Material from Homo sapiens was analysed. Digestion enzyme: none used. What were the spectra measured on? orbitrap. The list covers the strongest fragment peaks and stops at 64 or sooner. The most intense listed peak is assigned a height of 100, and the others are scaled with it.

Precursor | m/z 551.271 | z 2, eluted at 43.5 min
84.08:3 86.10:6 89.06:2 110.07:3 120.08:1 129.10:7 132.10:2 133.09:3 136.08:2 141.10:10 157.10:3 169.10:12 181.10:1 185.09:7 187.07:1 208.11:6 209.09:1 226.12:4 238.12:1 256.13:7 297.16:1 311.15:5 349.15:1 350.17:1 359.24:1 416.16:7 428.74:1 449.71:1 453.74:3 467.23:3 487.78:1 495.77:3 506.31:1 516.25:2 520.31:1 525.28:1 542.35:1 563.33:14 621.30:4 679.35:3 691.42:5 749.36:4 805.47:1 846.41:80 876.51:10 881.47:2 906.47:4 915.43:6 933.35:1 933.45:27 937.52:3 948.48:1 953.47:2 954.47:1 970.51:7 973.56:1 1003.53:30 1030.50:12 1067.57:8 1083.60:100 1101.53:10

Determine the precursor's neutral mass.
The value is 1100.527 Da, the product of (m/z − 1.00728) and 2.

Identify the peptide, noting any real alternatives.
APSPQDRPSF
Confidence in the match: 99%

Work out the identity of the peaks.
- 120.08: imm F
- 141.10: a2
- 169.10: b2
- 238.12: b3-H2O
- 256.13: b3
- 350.17: y3
- 467.23: y8 2+
- 621.30: y5
- 749.36: y6
- 846.41: y7
- 915.43: y8-H2O
- 933.45: y8
- 1030.50: y9
- 1101.53: parent
Apparently also in the isolation window: QPANKGFRAL (2+), giving y1 132.10, b2 226.12, b3 297.16, y3 359.24, y4 506.31, y5 563.33, y6 691.42, y7 805.47, y8 876.51, y9 973.56